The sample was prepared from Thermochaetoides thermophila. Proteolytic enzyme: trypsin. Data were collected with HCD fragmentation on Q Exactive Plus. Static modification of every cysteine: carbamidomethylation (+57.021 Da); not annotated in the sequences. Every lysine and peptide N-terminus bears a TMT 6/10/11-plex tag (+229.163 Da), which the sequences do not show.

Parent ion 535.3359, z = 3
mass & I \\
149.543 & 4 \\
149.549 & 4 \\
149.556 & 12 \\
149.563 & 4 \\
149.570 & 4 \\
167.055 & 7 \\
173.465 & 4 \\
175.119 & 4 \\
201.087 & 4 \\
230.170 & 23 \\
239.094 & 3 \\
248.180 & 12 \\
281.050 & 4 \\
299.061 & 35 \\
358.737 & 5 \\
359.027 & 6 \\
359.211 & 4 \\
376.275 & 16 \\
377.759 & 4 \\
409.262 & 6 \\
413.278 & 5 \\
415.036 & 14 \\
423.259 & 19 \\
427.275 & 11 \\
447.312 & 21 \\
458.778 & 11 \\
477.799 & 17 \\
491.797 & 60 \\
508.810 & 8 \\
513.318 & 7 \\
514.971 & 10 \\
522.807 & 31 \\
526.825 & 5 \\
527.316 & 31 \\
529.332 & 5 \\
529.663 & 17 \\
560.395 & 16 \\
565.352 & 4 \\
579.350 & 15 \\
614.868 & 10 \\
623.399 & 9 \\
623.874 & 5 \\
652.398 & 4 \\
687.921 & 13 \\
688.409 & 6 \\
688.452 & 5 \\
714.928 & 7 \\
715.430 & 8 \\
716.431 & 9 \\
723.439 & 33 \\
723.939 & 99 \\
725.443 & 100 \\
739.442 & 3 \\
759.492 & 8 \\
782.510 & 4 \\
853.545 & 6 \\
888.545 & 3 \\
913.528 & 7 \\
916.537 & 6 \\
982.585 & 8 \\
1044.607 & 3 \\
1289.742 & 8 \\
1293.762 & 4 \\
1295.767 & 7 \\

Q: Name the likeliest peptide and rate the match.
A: EKEAQLAK (confidence 99%)

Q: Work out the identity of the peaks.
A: 230.170 (tag ion), 358.737 (b2^2+), 359.211 (b1), 376.275 (y1), 423.259 (b3^2+), 447.312 (y2), 458.778 (b4^2+), 522.807 (b5^2+), 529.332 (parent-H2O^3+), 529.663 (parent-NH3^3+), 560.395 (y3), 579.350 (b6^2+), 614.868 (b7^2+), 623.399 (y7^2+), 688.452 (y4), 759.492 (y5), 1044.607 (b5)

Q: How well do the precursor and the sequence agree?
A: Since the calculated m/z is 535.3377, the error works out to -3.4 ppm.

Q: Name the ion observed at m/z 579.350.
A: You are looking at b6^2+ at m/z 579.350, which corresponds to the first 6 residues (EKEAQL), charge 2+.

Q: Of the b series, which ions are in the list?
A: b1, b2, b3, b4, b5, b6 and b7.

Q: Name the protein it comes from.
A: LsmAD domain-containing protein (CTHT_0015730, G0S224, Chaetomium thermophilum), residues 581 to 588.